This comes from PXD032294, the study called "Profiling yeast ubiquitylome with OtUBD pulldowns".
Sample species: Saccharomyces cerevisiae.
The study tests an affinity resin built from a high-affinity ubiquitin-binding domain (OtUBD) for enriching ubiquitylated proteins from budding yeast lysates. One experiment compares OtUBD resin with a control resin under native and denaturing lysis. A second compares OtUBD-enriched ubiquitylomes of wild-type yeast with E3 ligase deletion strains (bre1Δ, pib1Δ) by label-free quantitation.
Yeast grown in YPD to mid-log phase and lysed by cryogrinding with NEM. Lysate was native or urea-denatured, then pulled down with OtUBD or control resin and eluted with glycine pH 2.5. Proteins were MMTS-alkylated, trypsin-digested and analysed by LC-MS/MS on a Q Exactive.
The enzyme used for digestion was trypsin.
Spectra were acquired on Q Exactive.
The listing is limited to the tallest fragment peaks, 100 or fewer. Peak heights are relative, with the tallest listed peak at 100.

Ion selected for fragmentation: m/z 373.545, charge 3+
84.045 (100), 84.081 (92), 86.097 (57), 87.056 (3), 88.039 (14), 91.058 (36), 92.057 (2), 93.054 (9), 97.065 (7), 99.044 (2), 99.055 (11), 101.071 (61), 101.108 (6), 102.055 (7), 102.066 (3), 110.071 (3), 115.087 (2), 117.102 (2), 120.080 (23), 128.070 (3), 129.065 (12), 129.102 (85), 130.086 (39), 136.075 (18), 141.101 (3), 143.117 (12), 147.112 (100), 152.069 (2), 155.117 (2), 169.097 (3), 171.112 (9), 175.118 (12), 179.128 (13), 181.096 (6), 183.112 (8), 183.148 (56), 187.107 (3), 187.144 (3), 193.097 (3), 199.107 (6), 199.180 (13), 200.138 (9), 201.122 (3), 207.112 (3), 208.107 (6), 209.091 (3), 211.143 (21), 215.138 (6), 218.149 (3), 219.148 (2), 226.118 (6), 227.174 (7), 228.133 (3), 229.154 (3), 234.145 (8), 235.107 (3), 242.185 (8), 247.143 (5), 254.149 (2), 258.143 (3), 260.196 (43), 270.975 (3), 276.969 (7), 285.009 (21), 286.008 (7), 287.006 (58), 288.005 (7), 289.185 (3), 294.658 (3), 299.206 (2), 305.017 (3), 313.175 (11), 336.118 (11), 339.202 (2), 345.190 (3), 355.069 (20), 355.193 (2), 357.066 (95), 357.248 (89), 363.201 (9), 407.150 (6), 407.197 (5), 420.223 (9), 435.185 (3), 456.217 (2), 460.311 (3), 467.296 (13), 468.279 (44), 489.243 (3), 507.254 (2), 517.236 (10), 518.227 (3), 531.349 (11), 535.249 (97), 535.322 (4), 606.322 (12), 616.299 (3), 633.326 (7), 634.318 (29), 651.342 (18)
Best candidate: KAYGDVQPLK (prob. 0.99)
PTMs: none | Formula: C51H83N13O15 | Matched intensity: 60% | Cleavages seen: 8 of 9 | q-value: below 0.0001 | Species: Saccharomyces cerevisiae | Residues whose order the peaks leave open: K1-A2
Assignments:
y1: 147.112
y2: 260.196
y3: 357.248
y3^2: 179.128
b2: 200.138
b3: 363.201
b4: 420.223
b5: 535.249
b6: 634.318
y1-H2O: 129.102
y1-NH3: 130.086
y2-H2O: 242.185
y4-H2O: 467.296
y4-NH3: 468.279
b2-NH3: 183.112
b3-H2O: 345.190
b5-H2O: 517.236
b5-NH3: 518.227
a1: 101.108
a5: 507.254
a6: 606.322
internal YGD: 336.118
internal QPL: 339.202
internal YGDV: 435.185
imm Q-NH3: 84.045
imm K-NH3: 84.081
imm L/I: 86.097
imm D: 88.039
imm Q: 101.071
imm Y: 136.075